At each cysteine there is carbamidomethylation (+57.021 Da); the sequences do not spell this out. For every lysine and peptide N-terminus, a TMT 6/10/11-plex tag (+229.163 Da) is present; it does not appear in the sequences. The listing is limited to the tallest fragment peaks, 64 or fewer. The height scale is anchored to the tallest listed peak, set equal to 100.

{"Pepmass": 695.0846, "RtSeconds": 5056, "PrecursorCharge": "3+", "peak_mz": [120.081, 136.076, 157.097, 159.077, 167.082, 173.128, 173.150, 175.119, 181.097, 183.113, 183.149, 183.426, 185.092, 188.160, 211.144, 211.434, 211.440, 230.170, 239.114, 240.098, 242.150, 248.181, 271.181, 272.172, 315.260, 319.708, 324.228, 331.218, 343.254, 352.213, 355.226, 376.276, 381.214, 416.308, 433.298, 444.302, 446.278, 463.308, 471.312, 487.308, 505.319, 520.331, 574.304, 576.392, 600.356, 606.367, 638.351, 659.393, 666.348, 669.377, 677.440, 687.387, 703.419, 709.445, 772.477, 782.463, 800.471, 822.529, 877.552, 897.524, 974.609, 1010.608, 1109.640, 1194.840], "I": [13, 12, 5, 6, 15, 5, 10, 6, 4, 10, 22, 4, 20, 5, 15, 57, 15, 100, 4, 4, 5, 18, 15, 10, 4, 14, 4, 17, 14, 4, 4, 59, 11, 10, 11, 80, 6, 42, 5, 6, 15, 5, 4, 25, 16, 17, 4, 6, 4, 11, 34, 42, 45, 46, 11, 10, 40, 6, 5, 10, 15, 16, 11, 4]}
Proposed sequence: TLPPAISAEPSITLSK
How sure: confident
Competing matches: none in contention
PTMs: only the fixed ones; Formula: C89[13C]8H165N19[15N]2O28; Mass error: -1.1 ppm; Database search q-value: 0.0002; Protein match: Protein LYRIC (Mtdh, Q80WJ7); Species: Mus musculus
Explained peaks: 230.170 = tag ion, 444.302 = b_2, 376.276 = y_1, 709.445 = b_5, 463.308 = y_2, 677.440 = y_4, 576.392 = y_3, 331.218 = b_1, 974.609 = y_7, 1109.640 = b_9, 416.308 = a_2, 446.278 = y_2-NH3, 822.529 = b_6, 877.552 = y_6
Apparently also in the isolation window: LQESLPILQQPTEK (3+, m/z 694.74): 471.312 = b_2, 505.319 = y_2, 600.356 = b_3, 606.367 = y_3, 687.387 = b_4, 703.419 = y_4, 800.471 = b_5, 897.524 = b_6, 1010.608 = b_7

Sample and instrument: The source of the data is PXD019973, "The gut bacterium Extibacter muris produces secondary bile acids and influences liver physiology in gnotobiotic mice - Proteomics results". Species sampled: Mus musculus. The proteins had been digested by trypsin. Note that the instrument was Q Exactive HF.